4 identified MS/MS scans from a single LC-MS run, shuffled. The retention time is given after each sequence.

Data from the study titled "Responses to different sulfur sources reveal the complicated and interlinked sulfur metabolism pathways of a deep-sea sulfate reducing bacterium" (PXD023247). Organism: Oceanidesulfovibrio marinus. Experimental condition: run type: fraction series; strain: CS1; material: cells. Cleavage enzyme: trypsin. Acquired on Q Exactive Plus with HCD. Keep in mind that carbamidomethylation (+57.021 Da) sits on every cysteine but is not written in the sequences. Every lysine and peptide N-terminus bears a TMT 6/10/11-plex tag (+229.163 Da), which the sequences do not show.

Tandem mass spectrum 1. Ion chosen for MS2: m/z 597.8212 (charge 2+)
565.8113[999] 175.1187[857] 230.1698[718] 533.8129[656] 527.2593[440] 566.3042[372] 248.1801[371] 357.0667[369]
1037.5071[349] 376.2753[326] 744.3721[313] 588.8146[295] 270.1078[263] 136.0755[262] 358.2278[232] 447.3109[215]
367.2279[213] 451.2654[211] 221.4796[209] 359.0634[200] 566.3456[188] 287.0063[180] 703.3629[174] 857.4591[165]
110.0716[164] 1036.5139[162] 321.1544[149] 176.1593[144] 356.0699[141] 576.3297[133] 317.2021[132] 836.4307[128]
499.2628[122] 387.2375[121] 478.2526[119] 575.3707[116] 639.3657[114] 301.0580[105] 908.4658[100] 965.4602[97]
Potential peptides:
1. SGPGSELYR (confidence 0.98)
Identified fragments:
ion	m/z
imm Y	136.08
y1	175.12
tag ion	230.17
b1	317.20
y2-NH3	321.15
y3	451.27
prec-H2O²⁺	588.81
b6	744.37
b7	857.46
RT (min): 17.7

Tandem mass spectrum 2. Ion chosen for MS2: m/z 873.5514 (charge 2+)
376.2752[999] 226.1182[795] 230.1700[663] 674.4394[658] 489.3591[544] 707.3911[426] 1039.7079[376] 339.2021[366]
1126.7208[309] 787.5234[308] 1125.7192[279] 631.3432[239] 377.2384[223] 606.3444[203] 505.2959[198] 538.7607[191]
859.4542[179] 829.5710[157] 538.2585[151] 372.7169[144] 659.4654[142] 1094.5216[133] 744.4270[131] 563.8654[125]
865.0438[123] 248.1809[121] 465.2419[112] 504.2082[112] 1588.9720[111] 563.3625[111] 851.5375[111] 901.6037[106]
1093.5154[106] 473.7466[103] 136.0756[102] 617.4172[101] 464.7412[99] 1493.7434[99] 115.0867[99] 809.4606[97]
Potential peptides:
1. FQTTPIGLAVLK (confidence 0.99)
Identified fragments:
ion	m/z
tag ion	230.17
y1	376.28
b1	377.24
y2	489.36
b2	505.30
b3	606.34
y4	659.47
b4	707.39
y6	829.57
prec-NH3²⁺	865.04
y8	1039.71
RT (min): 54.7

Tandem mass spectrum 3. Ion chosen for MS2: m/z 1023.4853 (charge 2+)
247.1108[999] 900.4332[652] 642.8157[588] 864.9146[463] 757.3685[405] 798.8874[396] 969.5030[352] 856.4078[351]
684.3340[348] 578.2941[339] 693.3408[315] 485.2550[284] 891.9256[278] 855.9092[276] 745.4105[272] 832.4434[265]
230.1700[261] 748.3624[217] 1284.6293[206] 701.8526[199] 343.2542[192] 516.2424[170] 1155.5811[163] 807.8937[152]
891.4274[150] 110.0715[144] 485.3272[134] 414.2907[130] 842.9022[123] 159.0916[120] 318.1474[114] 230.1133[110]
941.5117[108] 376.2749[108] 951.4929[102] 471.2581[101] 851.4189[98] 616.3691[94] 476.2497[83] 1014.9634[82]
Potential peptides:
1. LAAMESHWETQTNAPM (confidence 0.99)
Identified fragments:
ion	m/z
imm H	110.07
imm W	159.09
internal TQ	230.11
tag ion	230.17
y2	247.11
y3	318.15
b1	343.25
b2	414.29
b3	485.33
b8²⁺	578.29
b4	616.37
b9²⁺	642.82
b10-H2O²⁺	684.33
b10²⁺	693.34
b5	745.41
b11-H2O²⁺	748.36
b11²⁺	757.37
b12-H2O²⁺	798.89
b12²⁺	807.89
b6	832.44
b13-H2O²⁺	855.91
b13-NH3²⁺	856.41
b13²⁺	864.91
b14-H2O²⁺	891.43
b14-NH3²⁺	891.93
b14²⁺	900.43
a7	941.51
b7-H2O	951.49
b7	969.50
prec-NH3²⁺	1014.96
b8	1155.58
b9	1284.63
RT (min): 40.7

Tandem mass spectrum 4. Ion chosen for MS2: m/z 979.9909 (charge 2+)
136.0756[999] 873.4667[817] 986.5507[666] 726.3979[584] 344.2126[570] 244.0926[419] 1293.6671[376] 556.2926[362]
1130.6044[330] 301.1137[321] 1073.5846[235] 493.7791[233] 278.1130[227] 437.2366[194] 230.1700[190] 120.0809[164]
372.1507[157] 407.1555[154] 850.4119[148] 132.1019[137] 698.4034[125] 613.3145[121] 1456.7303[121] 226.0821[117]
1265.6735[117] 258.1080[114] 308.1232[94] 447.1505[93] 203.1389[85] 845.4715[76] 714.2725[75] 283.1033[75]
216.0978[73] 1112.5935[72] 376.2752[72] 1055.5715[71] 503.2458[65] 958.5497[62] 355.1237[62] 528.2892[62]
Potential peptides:
1. NPDGLFISGYYNEGAL (confidence 0.99)
Identified fragments:
ion	m/z
imm F	120.08
y1	132.10
imm Y	136.08
y2	203.14
internal NE-CO	216.10
internal NE-H2O	226.08
tag ion	230.17
internal NE	244.09
internal EGA	258.11
internal YN	278.11
internal NEG-H2O	283.10
internal NEG	301.11
internal SGY	308.12
b1	344.21
internal NEGA	372.15
internal YNE	407.16
y5	503.25
b3	556.29
b4	613.31
a5	698.40
b5	726.40
a6	845.47
b6	873.47
a7	958.55
b7	986.55
b8-H2O	1055.57
b8	1073.58
b9-H2O	1112.59
b9	1130.60
a10	1265.67
b10	1293.67
b11	1456.73
RT (min): 53.7